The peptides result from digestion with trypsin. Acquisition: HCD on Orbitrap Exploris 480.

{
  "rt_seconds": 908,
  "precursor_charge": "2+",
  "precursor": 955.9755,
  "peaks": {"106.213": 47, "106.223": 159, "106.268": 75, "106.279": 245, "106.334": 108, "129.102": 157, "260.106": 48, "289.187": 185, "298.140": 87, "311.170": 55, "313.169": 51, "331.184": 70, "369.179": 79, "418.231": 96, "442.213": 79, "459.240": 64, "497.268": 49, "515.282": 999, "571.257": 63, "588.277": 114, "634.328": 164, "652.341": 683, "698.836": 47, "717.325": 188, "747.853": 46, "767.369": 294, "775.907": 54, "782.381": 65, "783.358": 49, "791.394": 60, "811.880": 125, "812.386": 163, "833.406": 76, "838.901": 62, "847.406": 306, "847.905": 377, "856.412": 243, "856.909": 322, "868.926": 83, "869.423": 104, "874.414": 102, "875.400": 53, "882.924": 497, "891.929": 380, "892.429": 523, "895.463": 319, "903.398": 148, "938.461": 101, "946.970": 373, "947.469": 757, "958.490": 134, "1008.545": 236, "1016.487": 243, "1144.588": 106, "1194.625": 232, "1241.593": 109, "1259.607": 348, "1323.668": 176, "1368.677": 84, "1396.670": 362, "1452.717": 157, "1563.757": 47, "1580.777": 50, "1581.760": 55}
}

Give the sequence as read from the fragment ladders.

Precursor: m/z 955.9755; charge: 2+; neutral mass: 1909.936 Da.

y fragments, read from the C-terminus, starting with one water and one proton (19.018):
y 289.187: +270.169 = a gap, left open
y 418.231: +129.044 = E
y 515.282: +97.051 = P
y 652.341: +137.059 = H
y 767.369: +115.028 = D
y 895.463: +128.094 = K
y 1008.545: +113.082 = L/I
y 1194.625: +186.080 = W
y 1323.668: +129.043 = E
y 1452.717: +129.049 = E
y 1580.777: +128.060 = Q
The last y ion falls 330.17 short of MH+, which corresponds to a gap, left open

b series (read from the N-terminus; start 1.007, a proton):
b 331.184: +330.177 = a gap, left open
b 459.240: +128.056 = Q
b 588.277: +129.037 = E
b 717.325: +129.048 = E
b 903.398: +186.073 = W
b 1016.487: +113.089 = L/I
b 1144.588: +128.101 = K
b 1259.607: +115.019 = D
b 1396.670: +137.063 = H

Combined: <330.177>QEEWLKDHPE<270.169>. These steps give only the mass of each gap. L stands for leucine or isoleucine, which have the same mass.

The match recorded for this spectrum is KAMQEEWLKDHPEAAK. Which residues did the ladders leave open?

KAM weighs 330.173, for the gap of 330.177.
AAK weighs 270.169, for the gap of 270.169.
Whole peptide: calculated 1909.936 Da, measured 1909.936.

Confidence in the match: 99%
Explained peaks:
289.187 → y3
418.231 → y4
515.282 → y5
652.341 → y6
767.369 → y7
895.463 → y8
1008.545 → y9
1194.625 → y10
1323.668 → y11
1452.717 → y12
1580.777 → y13
856.412 → y14++
891.929 → y15++
331.184 → b3
459.240 → b4
588.277 → b5
717.325 → b6
903.398 → b7
1016.487 → b8
1144.588 → b9
1259.607 → b10
1396.670 → b11
698.836 → b11++
811.880 → b13++
847.406 → b14++
882.924 → b15++
129.102 → y1-H2O
497.268 → y5-H2O
634.328 → y6-H2O
1563.757 → y13-NH3
782.381 → y13-NH3++
847.905 → y14-NH3++
313.169 → b3-H2O
442.213 → b4-NH3
571.257 → b5-NH3
1241.593 → b10-H2O
838.901 → b14-NH3++
874.414 → b15-NH3++
1368.677 → a11
946.970 → p-H2O++
947.469 → p-NH3++
260.106 → internal MQ
298.140 → internal PEA
369.179 → internal PEAA
812.386 → b13++ isotope
856.909 → y14++ isotope
892.429 → y15++ isotope